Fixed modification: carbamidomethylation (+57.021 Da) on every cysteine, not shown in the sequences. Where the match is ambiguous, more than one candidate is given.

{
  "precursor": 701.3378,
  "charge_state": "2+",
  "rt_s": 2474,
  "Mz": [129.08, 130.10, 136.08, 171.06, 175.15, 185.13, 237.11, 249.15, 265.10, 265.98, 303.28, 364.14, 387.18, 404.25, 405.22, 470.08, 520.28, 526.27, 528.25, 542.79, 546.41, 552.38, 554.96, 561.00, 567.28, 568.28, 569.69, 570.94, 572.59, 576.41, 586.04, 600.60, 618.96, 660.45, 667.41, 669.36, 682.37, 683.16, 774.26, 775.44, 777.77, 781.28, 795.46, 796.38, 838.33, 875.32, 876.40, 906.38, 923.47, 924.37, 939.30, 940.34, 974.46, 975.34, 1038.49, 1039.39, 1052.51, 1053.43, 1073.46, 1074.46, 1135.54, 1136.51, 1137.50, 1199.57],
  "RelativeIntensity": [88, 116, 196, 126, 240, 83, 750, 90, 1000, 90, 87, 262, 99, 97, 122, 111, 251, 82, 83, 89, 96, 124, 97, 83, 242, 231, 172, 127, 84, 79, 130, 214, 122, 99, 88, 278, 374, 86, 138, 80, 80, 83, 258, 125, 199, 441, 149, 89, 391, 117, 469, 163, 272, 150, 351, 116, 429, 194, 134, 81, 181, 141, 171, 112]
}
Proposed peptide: TTM[Oxidation]EQLDYTKR
Reliability: 0.99
Runners-up: none found
Error: +0.3 ppm; Share of listed intensity explained: 25%; Bond coverage: 8 of 10; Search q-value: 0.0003; Protein match: Oleosin (LOC101259407, A0A3Q7J4T9); Organism: Solanum lycopersicum; Precursor neutral mass: 1400.661 Da; Order not fixed by the main ion series: K10-R11
Ions assigned: y2 303.28, y3 404.25, y4 567.28, y5 682.37, y6 795.46, y7 923.47, y8 1052.51, y9 1199.57, b2-18 185.13, y1 or a2 175.15, imm Y 136.08, y6 iso1 796.38, y7 iso1 924.37, y8 iso1 1053.43

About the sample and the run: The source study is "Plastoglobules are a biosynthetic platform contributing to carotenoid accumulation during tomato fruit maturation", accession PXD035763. This one is from Solanum lycopersicum. The protease here was trypsin. Measured on Orbitrap Exploris 480. Fragment tolerance: 0.5 m/z.